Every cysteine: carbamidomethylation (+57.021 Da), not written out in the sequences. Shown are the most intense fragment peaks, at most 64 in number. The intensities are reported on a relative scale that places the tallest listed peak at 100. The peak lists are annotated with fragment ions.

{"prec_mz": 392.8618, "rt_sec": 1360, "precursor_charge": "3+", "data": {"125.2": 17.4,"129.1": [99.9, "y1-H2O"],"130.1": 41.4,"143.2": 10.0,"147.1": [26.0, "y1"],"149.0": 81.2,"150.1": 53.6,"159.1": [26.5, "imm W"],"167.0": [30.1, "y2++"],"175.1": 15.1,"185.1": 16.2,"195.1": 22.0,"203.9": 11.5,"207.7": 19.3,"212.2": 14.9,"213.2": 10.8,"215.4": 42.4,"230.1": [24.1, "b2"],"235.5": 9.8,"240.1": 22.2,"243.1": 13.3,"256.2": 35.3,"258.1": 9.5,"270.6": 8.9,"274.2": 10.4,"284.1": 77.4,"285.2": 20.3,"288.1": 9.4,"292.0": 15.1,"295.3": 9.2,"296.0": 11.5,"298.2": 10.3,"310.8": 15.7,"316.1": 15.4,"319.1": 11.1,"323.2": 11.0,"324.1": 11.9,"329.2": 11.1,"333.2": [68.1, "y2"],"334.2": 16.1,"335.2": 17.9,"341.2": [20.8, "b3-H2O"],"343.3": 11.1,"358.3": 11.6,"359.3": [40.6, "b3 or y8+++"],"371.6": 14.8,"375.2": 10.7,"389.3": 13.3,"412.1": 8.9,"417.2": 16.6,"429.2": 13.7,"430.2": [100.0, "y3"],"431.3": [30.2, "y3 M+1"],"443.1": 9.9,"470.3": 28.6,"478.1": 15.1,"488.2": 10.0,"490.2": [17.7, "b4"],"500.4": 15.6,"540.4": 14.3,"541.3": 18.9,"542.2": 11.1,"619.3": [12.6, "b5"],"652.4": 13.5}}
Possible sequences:
* TKEMEQPWK, 99%
Elemental formula: C52H81N13O16S; Calculated mass: 1175.5645 Da; Precursor mass error: -0.8 ppm; Explained intensity: 34%; Bonds covered: 6 of 8; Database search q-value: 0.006; Protein's organism: Methylorubrum extorquens; Precursor neutral mass: 1175.564 Da; Order not shown by the fragments: T1-K2, E3-M4

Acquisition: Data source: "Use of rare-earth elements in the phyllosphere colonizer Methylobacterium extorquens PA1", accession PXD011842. Taxonomy: Methylorubrum extorquens PA1. Recorded for this sample: strain: PA1; material: bacterial cells. Proteolysis: trypsin. Fragmentation by HCD; spectra measured on Orbitrap Fusion. Fragments were measured at unit resolution, so match them within 0.5 m/z.